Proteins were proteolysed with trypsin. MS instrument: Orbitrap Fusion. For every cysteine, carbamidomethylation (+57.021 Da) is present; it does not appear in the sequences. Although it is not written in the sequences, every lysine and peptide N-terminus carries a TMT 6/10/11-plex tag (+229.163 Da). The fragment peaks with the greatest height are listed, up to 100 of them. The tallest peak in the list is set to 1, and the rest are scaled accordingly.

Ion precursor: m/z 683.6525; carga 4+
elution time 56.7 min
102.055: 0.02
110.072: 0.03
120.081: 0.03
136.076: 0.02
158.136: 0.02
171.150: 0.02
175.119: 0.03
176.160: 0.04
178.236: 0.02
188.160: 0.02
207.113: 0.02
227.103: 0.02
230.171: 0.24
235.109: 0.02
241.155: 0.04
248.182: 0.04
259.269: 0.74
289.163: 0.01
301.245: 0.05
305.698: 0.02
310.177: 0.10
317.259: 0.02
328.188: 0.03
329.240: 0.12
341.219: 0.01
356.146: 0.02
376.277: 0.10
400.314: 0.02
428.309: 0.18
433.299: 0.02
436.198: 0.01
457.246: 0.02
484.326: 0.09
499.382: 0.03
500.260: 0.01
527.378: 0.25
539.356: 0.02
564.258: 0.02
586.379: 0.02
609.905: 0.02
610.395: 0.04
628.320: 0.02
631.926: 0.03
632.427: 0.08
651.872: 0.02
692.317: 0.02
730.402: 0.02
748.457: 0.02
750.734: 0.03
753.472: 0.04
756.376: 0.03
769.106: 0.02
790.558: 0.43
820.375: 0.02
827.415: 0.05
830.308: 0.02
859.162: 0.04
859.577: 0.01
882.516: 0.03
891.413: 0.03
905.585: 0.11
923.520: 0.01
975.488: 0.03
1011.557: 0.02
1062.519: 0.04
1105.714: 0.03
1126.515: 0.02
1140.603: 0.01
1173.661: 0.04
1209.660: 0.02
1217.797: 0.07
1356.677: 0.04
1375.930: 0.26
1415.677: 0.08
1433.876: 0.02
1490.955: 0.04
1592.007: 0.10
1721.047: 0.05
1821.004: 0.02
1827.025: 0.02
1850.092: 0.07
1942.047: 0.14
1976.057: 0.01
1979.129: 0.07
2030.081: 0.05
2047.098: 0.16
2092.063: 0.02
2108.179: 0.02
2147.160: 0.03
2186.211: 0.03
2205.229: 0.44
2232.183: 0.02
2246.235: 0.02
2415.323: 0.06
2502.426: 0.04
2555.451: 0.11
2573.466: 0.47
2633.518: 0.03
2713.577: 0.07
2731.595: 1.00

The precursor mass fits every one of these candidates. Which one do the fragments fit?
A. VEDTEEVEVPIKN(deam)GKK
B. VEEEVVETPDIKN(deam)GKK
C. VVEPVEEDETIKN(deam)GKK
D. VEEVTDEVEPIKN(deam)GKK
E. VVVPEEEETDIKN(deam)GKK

The answer is E, VVVPEEEETDIKN(deam)GKK.

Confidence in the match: 99%
Peaks accounted for:
* 2731.595 = precursor
* 2205.229 = y(13)
* 790.558 = y(3)
* 1375.930 = y(6)
* 527.378 = b(3)
* 230.171 = cleaved tag
* 428.309 = b(2)
* 1942.047 = b(13)
* 329.240 = b(1)
* 905.585 = y(4)
* 376.277 = y(1)
* 1592.007 = y(8)
* 1979.129 = y(11)
* 1850.092 = y(10)
* 301.245 = a(1)
* 1721.047 = y(9)
* 753.472 = b(5)
* 1356.677 = b(10)
* 1490.955 = y(7)
* 882.516 = b(6)
* 631.926 = y(5)²⁺
* 499.382 = a(3)
* 1827.025 = b(12)
* 400.314 = a(2)
* 1011.557 = b(7)
* 102.055 = E immonium
* 2108.179 = y(12)
* 356.146 = int. PEE
* 586.379 = int. DIK
* 1140.603 = b(8)